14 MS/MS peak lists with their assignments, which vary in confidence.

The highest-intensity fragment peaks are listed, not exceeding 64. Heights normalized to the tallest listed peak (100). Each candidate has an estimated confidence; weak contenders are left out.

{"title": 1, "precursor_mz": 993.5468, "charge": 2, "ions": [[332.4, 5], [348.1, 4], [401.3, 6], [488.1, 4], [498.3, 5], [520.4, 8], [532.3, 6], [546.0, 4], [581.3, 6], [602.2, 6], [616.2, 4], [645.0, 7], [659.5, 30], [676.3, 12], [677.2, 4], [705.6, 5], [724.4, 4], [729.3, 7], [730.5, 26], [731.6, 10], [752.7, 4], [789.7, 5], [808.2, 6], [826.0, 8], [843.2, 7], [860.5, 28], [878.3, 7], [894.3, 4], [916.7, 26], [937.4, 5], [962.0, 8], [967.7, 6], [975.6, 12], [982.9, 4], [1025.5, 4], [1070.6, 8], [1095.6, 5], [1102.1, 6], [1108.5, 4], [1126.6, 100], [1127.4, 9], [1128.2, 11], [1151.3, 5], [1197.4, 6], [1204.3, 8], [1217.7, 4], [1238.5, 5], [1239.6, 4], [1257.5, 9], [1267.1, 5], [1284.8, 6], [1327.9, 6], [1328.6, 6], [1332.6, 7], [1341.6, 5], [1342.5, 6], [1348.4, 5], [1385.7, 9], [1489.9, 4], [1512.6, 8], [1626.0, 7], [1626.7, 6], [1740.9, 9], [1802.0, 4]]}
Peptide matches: {"IALLSFSQPLWAGGAIDAR": "99%"}
Assignments:
498.3,b5
602.2,y6
659.5,y7
730.5,y8
731.6,y8 isotope
860.5,b8
916.7,y9
1070.6,b10
1108.5,y11-18
1126.6,y11
1327.9,b12
1341.6,y13
1512.6,b15
1626.0,b16
1740.9,b17
1802.0,y17

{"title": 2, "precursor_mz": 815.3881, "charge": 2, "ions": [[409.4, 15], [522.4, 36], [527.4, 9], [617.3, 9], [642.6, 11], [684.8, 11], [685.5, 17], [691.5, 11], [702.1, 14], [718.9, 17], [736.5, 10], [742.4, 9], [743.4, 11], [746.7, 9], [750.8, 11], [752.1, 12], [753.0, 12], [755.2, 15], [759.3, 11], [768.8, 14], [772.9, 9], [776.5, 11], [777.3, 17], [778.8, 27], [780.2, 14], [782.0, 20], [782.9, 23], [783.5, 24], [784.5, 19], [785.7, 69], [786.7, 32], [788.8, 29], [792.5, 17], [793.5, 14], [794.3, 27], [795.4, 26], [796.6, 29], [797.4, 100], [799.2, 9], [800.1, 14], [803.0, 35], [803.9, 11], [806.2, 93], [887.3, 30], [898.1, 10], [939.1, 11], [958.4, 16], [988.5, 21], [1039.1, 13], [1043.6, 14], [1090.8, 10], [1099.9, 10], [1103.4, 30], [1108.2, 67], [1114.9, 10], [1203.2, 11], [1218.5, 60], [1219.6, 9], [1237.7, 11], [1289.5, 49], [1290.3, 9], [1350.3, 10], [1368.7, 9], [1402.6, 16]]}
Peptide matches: {"LNIADDTTTYLM[Oxidation]DK": "99%"}
Assignments:
409.4,y3
522.4,y4
527.4,b5
685.5,y5
702.1,y12^2+
743.4,b7
806.2,parent-18^2+
887.3,y7
988.5,y8
1103.4,y9
1218.5,y10
1219.6,y10 isotope
1289.5,y11
1290.3,y11 isotope
1368.7,b12
1402.6,y12

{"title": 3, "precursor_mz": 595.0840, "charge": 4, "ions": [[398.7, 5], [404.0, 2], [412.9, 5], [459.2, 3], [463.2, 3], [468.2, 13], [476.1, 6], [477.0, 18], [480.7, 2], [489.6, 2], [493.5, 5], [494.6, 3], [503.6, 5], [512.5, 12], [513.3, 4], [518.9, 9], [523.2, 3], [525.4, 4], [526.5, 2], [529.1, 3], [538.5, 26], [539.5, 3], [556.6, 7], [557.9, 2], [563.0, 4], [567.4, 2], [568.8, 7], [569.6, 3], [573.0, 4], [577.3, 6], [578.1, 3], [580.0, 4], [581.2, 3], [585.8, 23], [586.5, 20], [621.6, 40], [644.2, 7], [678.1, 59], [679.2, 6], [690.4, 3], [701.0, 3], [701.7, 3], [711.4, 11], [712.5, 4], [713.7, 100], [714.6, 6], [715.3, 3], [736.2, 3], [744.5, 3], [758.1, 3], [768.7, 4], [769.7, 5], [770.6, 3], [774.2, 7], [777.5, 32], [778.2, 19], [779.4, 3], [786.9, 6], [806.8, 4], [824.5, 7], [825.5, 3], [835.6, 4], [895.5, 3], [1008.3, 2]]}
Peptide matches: {"KPLSVADLQALANAVDNPVKDAK": "90%"}
Assignments:
477.0,b9^2+
512.5,b10^2+
518.9,y15^3+
525.4,b5
585.8,y11^2+
621.6,y12^2+
678.1,y13^2+
711.4,b7
712.5,b7 isotope
713.7,y14^2+
777.5,y15^2+
824.5,b8
825.5,b8 isotope

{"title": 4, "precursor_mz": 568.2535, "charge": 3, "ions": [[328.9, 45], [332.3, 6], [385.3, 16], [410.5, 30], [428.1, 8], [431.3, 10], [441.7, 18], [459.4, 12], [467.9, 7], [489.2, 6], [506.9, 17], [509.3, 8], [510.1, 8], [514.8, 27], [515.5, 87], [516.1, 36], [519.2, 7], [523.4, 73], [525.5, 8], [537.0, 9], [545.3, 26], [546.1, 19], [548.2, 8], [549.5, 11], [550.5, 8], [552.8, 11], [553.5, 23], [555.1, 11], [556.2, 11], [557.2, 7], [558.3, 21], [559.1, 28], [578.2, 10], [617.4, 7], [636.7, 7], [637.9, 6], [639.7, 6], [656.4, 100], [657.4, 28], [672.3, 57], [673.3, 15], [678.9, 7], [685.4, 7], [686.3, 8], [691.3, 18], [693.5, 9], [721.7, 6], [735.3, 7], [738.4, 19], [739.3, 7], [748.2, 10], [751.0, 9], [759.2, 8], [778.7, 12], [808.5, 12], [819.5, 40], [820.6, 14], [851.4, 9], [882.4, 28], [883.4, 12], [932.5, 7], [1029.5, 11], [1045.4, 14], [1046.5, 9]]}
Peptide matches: {"AMMDEIGFDDFVNAK": "90%"}
Assignments:
332.3,y3
431.3,y4
506.9,y9^2+
578.2,y5 or b5
636.7,b11^2+
685.4,y12^2+
686.3,b12^2+
691.3,b6
693.5,y6
748.2,b7
751.0,y13^2+
778.7,b14^2+
808.5,y7

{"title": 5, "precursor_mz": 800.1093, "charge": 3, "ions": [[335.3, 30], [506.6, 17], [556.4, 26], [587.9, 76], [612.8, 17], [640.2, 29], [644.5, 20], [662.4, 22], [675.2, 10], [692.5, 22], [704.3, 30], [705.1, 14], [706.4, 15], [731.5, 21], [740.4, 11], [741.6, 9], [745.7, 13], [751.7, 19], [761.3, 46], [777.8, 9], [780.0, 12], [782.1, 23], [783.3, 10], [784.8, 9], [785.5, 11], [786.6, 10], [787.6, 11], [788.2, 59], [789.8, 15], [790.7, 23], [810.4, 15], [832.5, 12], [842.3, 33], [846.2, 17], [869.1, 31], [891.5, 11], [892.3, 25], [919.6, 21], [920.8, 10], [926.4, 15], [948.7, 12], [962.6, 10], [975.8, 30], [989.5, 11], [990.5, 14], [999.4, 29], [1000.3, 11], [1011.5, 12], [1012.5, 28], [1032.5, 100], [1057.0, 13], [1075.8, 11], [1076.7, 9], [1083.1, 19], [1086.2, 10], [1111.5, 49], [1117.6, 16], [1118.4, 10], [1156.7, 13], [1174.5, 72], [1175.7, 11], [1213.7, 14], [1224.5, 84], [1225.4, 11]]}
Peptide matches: {"LVIEQEVSNVLPSASAVDVITSK": "90%"}
Assignments:
335.3,y3
587.9,y12^2+
612.8,b11^2+
644.5,y13^2+
662.4,y6
731.5,b14-18^2+
740.4,b14^2+
761.3,y7
832.5,y8
869.1,b17^2+
919.6,y9
926.4,b18^2+
975.8,b19^2+
990.5,y10
1012.5,b9
1032.5,b20^2+
1083.1,b21^2+
1111.5,b10
1174.5,y12
1175.7,y12 isotope
1224.5,b11
1225.4,b11 isotope

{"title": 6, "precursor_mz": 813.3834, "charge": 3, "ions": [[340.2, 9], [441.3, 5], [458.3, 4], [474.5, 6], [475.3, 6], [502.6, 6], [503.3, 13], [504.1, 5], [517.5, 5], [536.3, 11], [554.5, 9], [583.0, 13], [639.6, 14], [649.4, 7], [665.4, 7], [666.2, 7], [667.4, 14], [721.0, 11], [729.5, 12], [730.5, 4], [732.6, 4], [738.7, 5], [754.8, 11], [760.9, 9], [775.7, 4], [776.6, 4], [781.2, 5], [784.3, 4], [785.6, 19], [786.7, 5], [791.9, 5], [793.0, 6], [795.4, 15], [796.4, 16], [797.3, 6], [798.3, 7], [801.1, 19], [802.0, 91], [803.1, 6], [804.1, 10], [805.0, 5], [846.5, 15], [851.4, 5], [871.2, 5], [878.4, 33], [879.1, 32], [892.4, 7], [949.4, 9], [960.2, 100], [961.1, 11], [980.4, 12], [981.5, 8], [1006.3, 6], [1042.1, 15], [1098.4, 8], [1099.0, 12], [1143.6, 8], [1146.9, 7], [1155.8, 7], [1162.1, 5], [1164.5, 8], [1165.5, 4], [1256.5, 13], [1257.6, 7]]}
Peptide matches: {"QNNYYWEYLGTNYPDIEKK": "99%"}
Assignments:
340.2,b3-17
517.5,y4
554.5,y9^2+
583.0,y10^2+
639.6,y11^2+
665.4,b5-18
721.0,y12^2+
729.5,y6
730.5,y6 isotope
785.6,y13^2+
846.5,b13-18^2+
851.4,b6-18
878.4,y14^2+
892.4,y7
960.2,y15^2+
980.4,b7-18
981.5,b7-18 isotope
1099.0,y17^2+
1155.8,y18^2+
1164.5,y10
1165.5,y10 isotope
1256.5,b9-18
1257.6,b9-18 isotope

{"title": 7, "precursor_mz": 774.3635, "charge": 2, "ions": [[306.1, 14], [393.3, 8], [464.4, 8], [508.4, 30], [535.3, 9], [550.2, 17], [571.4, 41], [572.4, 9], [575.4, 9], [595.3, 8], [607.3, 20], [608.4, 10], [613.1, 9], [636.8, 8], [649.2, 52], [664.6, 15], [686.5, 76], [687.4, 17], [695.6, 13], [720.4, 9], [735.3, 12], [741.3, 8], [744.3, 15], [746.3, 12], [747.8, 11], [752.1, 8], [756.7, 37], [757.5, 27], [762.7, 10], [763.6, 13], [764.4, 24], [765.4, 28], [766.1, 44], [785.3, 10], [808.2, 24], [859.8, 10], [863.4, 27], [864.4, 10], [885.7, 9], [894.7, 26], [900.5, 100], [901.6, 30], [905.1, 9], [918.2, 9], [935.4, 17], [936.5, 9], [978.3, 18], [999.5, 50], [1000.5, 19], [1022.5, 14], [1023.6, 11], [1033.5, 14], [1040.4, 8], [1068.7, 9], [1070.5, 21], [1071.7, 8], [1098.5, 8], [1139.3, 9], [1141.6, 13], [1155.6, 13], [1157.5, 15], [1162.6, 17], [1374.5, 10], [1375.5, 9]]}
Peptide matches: {"GTSFGYNTLVSDMR": "99%"}
Assignments:
306.1,y2
393.3,b4
508.4,y4
595.3,b6-18
607.3,y5
608.4,y5 isotope
613.1,b6
686.5,y12-18^2+
695.6,y12^2+
720.4,y6
765.4,parent-18^2+
935.4,y8
936.5,y8 isotope
1022.5,b10-18
1040.4,b10
1098.5,y9
1155.6,y10

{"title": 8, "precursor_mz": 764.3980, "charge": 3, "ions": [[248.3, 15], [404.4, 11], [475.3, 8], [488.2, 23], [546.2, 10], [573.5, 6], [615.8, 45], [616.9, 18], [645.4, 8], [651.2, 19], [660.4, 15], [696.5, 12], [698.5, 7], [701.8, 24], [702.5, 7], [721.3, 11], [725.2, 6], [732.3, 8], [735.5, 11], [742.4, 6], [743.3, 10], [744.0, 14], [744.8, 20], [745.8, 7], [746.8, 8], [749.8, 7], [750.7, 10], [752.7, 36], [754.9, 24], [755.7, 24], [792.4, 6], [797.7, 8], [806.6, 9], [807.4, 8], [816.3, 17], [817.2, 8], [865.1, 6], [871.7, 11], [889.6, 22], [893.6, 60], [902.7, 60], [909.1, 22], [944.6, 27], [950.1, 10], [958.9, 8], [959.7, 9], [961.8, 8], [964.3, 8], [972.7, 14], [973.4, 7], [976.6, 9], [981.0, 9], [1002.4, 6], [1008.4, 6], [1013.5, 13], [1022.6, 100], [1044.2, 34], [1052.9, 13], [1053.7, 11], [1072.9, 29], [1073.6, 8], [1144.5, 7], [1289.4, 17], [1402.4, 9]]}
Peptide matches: {"SVGMLPLSEM[Oxidation]VEIQTNAAGVTK": "90%"}
Assignments:
248.3,y2
404.4,y4
475.3,y5
488.2,b5
546.2,y6
615.8,y12^2+
645.4,b12^2+
660.4,y7
698.5,b7
701.8,b13^2+
797.7,y15^2+
816.3,b15^2+
889.6,y9
893.6,y17-18^2+
902.7,y17^2+
909.1,b17^2+
944.6,b18^2+
950.1,y18-18^2+
958.9,y18^2+
964.3,b19-18^2+
973.4,b19^2+
1002.4,y10
1022.6,b20^2+
1044.2,y20-18^2+
1072.9,b21^2+

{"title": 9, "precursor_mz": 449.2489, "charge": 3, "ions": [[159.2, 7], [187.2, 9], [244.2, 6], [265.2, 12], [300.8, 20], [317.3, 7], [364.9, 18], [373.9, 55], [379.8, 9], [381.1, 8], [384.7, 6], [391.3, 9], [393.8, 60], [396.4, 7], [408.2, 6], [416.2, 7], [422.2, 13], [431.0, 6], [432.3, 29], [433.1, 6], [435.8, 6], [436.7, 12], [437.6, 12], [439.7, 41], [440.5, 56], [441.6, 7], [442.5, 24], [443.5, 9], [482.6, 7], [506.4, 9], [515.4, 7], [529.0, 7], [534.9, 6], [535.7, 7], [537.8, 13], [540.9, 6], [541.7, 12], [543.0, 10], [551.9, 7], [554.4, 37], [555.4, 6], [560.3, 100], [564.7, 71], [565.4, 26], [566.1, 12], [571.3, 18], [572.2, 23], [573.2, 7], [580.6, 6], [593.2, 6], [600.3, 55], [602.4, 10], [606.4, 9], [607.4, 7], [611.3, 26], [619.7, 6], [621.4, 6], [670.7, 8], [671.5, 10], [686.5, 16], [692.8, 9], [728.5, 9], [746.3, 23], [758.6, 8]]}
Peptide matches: {"KATMPAWGSVLGK": "99%"}
Assignments:
265.2,b5^2+
300.8,b6^2+
317.3,y3
373.9,y7^2+
384.7,b7-18^2+
393.8,b7^2+
416.2,y4
422.2,b8^2+
432.3,b4
433.1,b4 isotope
506.4,b10-18^2+
515.4,b10^2+
560.3,y6
600.3,b6 or b12^2+
746.3,y7

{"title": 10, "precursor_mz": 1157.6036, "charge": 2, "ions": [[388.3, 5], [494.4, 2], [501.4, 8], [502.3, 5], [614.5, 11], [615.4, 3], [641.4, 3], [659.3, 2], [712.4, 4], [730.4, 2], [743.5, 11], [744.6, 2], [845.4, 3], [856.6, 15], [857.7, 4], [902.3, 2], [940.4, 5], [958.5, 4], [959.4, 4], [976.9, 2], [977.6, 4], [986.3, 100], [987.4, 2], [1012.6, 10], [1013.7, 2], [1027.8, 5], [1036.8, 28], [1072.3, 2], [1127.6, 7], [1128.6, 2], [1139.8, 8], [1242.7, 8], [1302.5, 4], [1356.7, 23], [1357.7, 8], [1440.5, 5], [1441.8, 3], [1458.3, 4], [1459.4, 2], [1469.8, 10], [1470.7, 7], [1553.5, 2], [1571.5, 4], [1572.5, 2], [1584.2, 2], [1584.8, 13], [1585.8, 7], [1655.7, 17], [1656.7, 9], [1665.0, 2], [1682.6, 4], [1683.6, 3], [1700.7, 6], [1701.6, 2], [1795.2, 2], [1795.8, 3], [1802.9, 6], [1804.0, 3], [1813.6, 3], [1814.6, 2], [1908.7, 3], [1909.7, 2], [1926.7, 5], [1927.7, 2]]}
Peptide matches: {"ELTPAFADINDDGVLELLVGGR": "99%"}
Assignments:
388.3,y4
501.4,y5
614.5,y6
615.4,y6 isotope
641.4,b6-18
659.3,b6
712.4,b7-18
730.4,b7
743.5,y7
744.6,y7 isotope
845.4,b8
856.6,y8
857.7,y8 isotope
940.4,b9-18
958.5,b9
986.3,y19^2+
1012.6,y10
1013.7,y10 isotope
1036.8,y20^2+
1127.6,y11
1128.6,y11 isotope
1242.7,y12
1302.5,b12
1356.7,y13
1357.7,y13 isotope
1441.8,b14-17
1469.8,y14
1470.7,y14 isotope
1584.8,y15
1585.8,y15 isotope
1655.7,y16
1656.7,y16 isotope
1700.7,b16
1701.6,b16 isotope
1795.8,b17-18
1802.9,y17
1804.0,y17 isotope

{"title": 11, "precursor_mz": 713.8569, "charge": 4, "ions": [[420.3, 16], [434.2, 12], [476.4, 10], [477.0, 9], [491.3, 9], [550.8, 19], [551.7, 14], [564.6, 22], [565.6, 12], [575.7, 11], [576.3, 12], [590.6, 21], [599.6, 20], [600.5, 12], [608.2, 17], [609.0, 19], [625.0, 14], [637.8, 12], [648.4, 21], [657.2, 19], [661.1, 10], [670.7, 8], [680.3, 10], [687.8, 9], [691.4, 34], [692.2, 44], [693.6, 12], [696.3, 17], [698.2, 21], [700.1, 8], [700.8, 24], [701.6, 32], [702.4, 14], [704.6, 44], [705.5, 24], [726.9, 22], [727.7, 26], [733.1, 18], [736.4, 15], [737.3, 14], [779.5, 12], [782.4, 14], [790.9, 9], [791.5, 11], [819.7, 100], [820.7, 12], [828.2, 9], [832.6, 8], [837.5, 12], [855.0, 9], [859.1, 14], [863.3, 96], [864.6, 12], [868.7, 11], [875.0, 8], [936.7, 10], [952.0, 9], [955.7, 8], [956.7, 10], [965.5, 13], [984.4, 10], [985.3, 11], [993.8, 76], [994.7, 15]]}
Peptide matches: {"M[Oxidation]MIHQPLGGFSGQASDIDIHAQEILK": "50%", "MM[Oxidation]IHQPLGGFSGQASDIDIHAQEILK": "45%"}
The fragments leave the site open.
Assignments for the leading candidate:
691.4,y12^2+
701.6,y6
736.4,b14^2+ or b6-18
790.9,y14^2+
819.7,y15^2+
837.5,b16^2+
863.3,y16^2+
936.7,y17^2+
993.8,y19^2+

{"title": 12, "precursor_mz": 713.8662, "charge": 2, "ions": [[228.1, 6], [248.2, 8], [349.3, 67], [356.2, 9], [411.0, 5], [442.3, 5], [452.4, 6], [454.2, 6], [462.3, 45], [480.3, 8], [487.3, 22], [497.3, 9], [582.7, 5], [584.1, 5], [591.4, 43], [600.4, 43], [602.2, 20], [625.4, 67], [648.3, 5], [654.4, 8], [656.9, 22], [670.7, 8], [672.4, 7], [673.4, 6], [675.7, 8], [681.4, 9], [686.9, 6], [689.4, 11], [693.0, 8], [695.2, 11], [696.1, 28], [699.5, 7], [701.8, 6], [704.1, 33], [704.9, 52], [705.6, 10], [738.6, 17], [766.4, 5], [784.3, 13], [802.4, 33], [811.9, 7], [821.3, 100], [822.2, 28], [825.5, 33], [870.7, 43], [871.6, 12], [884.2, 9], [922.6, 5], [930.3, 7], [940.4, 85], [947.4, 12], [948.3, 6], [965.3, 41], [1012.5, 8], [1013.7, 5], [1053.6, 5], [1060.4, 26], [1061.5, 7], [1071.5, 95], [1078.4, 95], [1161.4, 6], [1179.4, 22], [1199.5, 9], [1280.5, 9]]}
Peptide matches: {"GGLQMDSLYITTK": "99%"}
Assignments:
228.1,b3
248.2,y2
349.3,y3
356.2,b4
462.3,y4
487.3,b5
584.1,b6-18
600.4,y10^2+
602.2,b6
625.4,y5
656.9,y11^2+
672.4,b7-17
689.4,b7
704.9,parent-18^2+
738.6,y6
784.3,b8-18
802.4,b8
825.5,y7
922.6,y8-18
940.4,y8
947.4,b9-18
965.3,b9
1053.6,y9-18
1060.4,b10-18
1071.5,y9
1078.4,b10
1179.4,b11
1199.5,y10
1280.5,b12

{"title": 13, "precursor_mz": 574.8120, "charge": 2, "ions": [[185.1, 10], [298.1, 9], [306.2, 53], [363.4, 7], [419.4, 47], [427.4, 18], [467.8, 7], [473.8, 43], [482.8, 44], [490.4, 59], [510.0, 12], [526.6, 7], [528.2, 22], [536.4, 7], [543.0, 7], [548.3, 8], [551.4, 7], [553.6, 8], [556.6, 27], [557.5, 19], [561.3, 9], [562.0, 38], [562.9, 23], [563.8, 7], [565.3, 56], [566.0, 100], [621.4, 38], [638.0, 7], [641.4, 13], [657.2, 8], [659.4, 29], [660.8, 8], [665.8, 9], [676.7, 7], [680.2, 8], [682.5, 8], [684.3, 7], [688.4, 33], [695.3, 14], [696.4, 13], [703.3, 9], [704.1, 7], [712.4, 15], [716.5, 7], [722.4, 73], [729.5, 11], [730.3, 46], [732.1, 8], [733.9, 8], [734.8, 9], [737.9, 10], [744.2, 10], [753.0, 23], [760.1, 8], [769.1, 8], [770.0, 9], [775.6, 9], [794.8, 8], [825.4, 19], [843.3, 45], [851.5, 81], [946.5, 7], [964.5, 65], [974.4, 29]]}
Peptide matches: {"ALLETMALMR": "99%"}
Assignments:
185.1,b2
306.2,y2
419.4,y3
427.4,b4
482.8,y8^2+
490.4,y4
528.2,b5
566.0,parent-18^2+
621.4,y5
641.4,b6-18
659.4,b6
712.4,b7-18
722.4,y6
730.3,b7
851.5,y7
964.5,y8
974.4,b9

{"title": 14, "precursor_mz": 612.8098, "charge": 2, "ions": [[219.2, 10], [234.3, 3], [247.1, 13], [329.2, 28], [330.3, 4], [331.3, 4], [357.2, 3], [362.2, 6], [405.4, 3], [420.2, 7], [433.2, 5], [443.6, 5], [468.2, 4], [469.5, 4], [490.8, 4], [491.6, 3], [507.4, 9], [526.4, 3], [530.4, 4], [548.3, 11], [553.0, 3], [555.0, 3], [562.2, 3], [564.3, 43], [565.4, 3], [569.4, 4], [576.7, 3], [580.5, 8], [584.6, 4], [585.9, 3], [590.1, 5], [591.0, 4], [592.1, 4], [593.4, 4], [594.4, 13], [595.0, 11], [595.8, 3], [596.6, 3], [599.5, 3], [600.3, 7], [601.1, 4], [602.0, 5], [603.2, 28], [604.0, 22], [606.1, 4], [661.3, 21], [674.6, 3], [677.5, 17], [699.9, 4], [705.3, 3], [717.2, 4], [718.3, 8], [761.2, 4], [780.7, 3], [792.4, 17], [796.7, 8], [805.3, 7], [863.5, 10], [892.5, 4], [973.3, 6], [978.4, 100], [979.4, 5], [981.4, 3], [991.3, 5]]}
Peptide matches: {"FVDADIGSSVSK": "99%"}
Assignments:
219.2,a2
234.3,y2
247.1,b2
362.2,b3
420.2,y4
433.2,b4
507.4,y5
548.3,b5
564.3,y6
565.4,y6 isotope
661.3,b6
677.5,y7
718.3,b7
792.4,y8
863.5,y9
892.5,b9
978.4,y10
979.4,y10 isotope

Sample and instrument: The study covers Bathymodiolus thermophilus and Bathymodiolus azoricus. Peptides were generated by digestion with trypsin. Expect fragment mass errors of up to 0.5 m/z.